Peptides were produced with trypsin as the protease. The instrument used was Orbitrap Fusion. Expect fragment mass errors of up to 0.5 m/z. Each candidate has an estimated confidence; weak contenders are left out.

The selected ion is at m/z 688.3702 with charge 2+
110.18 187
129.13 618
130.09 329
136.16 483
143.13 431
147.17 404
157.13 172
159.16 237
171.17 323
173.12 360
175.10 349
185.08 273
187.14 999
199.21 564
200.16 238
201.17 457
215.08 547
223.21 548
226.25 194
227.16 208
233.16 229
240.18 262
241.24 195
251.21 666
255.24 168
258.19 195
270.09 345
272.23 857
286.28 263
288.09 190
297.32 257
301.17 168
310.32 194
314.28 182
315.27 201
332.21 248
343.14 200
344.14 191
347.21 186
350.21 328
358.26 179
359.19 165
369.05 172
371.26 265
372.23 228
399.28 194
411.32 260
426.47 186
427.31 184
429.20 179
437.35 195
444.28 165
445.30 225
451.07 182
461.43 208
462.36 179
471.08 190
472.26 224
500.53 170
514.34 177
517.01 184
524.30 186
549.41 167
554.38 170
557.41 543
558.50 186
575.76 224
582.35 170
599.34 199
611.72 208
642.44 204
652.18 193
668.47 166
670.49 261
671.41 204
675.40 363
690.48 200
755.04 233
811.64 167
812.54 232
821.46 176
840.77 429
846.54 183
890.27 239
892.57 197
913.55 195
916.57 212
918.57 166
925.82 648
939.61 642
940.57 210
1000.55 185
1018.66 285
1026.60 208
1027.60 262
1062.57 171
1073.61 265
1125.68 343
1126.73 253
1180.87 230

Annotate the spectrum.
147.17 (y1), 310.32 (y2), 554.38 (y4), 668.47 (y6), 812.54 (y8), 913.55 (y9), 1026.60 (y10), 1125.68 (y11), 251.21 (b2), 350.21 (b3), 129.13 (y1-H2O), 233.16 (b2-H2O), 332.21 (b3-H2O), 445.30 (b4-H2O), 690.48 (b7-H2O), 223.21 (a2), 136.16 (imm. Y), 1126.73 (y11+i)

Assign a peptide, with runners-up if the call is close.
HLVLTGSGGPFYK
Assignment confidence: firm, 99%
Runners-up: none found